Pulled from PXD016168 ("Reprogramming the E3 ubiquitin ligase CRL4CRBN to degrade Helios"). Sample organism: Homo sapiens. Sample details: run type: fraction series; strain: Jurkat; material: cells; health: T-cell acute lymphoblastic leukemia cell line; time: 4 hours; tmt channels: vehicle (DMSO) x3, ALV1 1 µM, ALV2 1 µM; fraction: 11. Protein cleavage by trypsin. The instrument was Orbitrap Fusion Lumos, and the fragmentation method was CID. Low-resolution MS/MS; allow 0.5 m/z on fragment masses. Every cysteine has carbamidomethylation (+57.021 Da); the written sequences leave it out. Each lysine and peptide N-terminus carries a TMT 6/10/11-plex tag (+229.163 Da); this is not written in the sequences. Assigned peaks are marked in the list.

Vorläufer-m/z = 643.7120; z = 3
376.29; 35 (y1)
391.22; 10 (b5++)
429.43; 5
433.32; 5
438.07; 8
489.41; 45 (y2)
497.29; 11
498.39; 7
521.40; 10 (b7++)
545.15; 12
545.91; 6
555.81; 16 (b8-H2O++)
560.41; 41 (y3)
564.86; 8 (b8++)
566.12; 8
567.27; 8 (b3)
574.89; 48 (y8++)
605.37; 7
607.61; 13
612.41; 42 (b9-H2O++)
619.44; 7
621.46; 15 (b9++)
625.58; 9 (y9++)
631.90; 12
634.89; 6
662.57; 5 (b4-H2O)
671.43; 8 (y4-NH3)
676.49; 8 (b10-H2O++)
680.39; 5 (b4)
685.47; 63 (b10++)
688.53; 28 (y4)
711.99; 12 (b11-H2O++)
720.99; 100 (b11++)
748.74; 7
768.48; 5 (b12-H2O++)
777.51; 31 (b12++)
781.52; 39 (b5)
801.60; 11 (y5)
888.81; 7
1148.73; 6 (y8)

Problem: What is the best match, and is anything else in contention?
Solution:
1. EAHLTPYSLQAIK, 99%

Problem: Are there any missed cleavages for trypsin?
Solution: None were missed.

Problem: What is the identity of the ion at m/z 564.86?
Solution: m/z 564.86 represents b8++, namely the first 8 residues (EAHLTPYS), charge 2+.

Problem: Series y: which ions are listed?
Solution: y1, y2, y3, y4, y5, y8 and y9.

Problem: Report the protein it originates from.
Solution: Replication factor C subunit 1 (RFC1, P35251), residues 1069 to 1081.